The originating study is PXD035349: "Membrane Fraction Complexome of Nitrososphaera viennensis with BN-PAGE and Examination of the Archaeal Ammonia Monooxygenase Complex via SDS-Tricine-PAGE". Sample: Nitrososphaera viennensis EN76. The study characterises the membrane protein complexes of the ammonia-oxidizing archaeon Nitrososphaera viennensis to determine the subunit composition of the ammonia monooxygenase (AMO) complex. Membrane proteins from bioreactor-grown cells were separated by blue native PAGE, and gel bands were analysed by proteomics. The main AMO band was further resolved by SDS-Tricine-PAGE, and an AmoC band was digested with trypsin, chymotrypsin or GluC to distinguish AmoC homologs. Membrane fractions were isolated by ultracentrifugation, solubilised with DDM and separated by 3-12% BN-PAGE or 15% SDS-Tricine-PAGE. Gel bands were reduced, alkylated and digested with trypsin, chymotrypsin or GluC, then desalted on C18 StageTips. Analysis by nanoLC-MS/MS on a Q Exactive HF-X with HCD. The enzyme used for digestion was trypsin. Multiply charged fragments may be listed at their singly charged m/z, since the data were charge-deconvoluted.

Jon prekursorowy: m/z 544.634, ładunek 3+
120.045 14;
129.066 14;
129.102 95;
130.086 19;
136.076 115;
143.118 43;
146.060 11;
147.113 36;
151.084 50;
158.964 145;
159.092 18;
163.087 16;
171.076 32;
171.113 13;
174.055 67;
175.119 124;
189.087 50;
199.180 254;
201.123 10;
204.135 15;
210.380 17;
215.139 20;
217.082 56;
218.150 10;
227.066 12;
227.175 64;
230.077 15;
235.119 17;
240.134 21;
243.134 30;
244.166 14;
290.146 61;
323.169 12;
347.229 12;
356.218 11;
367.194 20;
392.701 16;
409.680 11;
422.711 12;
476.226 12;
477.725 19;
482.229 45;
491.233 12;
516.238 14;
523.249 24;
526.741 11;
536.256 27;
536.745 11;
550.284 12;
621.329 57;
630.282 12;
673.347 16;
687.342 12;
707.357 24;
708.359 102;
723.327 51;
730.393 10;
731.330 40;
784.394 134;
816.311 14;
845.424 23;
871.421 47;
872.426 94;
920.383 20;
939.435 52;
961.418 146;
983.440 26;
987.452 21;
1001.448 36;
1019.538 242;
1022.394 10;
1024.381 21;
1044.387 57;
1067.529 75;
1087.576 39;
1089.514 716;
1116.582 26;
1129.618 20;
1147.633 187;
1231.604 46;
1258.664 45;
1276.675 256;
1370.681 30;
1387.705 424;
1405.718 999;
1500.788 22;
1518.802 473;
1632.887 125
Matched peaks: 175.12 (y1 +R) | 290.15 (y2 +D) | 516.24 (y4 +PE) | 1019.54 (y8) | 1147.63 (y9 +K) | 1276.68 (y10 +E) | 1405.72 (y11 +E) | 1518.80 (y12 +I) | 227.18 (b2 +II) | 356.22 (b3 +E) | 1129.62 (y9-H2O) | 1258.66 (y10-H2O) | 1387.71 (y11-H2O) | 1500.79 (y12-H2O) | 199.18 (a2) | 215.14 (int(IE-CO)) | 235.12 (int(PH)) | 243.13 (int(IE))
Possible peptides:
1) IIEEKPHLRPEDR | 0.99
Monoisotopic mass: 1630.8791 Da | Share of listed intensity explained: 50% | Cleavages seen: 8 of 12 | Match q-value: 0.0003 | Protein's organism: Nitrososphaera viennensis